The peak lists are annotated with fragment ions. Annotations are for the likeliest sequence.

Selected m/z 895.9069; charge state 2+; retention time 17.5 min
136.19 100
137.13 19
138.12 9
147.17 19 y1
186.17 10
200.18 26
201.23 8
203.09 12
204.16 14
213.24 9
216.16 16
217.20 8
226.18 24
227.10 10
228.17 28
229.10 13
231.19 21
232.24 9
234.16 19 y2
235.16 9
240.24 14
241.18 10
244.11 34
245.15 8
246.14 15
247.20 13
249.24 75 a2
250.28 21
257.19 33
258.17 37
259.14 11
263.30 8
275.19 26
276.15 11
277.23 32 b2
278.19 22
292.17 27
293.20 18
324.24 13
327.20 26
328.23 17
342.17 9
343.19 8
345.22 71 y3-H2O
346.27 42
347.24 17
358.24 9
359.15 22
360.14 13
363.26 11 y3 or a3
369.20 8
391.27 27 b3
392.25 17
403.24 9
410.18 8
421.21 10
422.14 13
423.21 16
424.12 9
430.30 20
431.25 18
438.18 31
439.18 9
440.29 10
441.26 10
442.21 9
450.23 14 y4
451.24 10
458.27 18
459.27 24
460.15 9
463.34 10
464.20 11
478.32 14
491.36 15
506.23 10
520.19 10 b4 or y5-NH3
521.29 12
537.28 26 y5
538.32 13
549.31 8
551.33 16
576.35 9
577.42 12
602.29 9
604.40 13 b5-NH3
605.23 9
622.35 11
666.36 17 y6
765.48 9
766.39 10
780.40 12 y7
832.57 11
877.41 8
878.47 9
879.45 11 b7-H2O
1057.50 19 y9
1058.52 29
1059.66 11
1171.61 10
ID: YLNETLYNNESSESK
Est. probability: 99%
PTMs: none; Calculated mass: 1789.8006 Da; Precursor mass error: -0.8 ppm; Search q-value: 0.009; Protein match: Ribosomal RNA-processing protein 8 (LOC724435, A0A7M7FYP0); Precursor neutral mass: 1789.799 Da; Residues whose order the peaks leave open: Y1-L2, E4-L6, Y7-N8, S12-E13

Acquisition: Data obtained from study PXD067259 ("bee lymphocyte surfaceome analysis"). Species sampled: Apis mellifera. Sample details: material: hemocytes; extract: cell-surface tryptic shaving peptides. Proteins were proteolysed with trypsin. Instrument: Orbitrap Exploris 240; fragmentation: HCD. Expect fragment mass errors of up to 0.5 m/z.